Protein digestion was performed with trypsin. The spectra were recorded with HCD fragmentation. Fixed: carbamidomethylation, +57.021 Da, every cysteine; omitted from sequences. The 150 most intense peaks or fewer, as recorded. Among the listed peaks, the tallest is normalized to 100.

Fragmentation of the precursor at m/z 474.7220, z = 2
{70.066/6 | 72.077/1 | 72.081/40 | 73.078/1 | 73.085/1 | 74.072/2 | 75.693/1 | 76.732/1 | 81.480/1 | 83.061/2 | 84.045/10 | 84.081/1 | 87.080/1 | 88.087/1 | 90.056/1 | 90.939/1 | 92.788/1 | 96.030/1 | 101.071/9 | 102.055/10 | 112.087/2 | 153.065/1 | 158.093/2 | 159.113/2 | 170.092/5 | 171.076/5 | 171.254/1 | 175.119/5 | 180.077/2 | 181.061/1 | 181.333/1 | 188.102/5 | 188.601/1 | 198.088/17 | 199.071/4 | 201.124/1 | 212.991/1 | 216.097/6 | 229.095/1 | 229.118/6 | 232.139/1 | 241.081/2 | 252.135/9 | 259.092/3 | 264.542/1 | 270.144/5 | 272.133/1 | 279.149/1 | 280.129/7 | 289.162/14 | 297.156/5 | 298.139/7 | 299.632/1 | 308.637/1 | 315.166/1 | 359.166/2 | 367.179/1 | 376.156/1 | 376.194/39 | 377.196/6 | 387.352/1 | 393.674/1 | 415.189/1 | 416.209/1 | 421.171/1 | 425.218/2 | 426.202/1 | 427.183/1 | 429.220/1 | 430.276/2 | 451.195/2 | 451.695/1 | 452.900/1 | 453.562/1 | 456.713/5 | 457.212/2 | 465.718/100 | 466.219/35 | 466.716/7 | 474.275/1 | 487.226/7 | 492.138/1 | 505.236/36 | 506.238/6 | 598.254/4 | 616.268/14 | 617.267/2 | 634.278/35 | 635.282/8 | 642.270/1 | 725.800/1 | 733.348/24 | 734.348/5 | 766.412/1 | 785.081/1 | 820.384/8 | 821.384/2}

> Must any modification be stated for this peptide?
No.

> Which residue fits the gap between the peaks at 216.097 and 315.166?
It works out to 99.069, which fits valine (V) (residue mass 99.068).

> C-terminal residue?
It is arginine (R).

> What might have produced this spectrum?
QSVEESGGR (prob. 99%)

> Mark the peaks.
72.081 imm V, 73.085 imm V M+1, 84.045 imm E-H2O, 101.071 a_1+, 102.055 imm E, 112.087 imm R-NH3, 158.093 y_1-NH3+, 175.119 y_1+, 188.102 a_2+, 188.601 y_4++, 198.088 b_2-H2O+, 199.071 b_2-NH3+, 201.124 internal-VE-CO, 216.097 b_2+, 229.118 internal-VE, 232.139 y_2+, 241.081 internal-EE-H2O, 259.092 internal-EE, 272.133 y_3-NH3+, 289.162 y_3+, 297.156 b_3-H2O+, 298.139 b_3-NH3+, 308.637 y_6-H2O++, 315.166 b_3+, 359.166 y_4-NH3+, 367.179 y_7++, 376.194 y_4+, 377.196 y_4+ M+1, 426.202 b_4-H2O+, 427.183 b_4-NH3+, 465.718 prec-H2O++, 466.219 prec-H2O++ M+1, 466.716 prec-H2O++ M+2, 487.226 y_5-H2O+, 505.236 y_5+, 506.238 y_5+ M+1, 616.268 y_6-H2O+, 617.267 y_6-H2O+ M+1, 634.278 y_6+, 635.282 y_6+ M+1, 642.270 b_6-H2O+, 733.348 y_7+, 734.348 y_7+ M+1, 820.384 y_8+, 821.384 y_8+ M+1

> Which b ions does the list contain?
b2 and b3.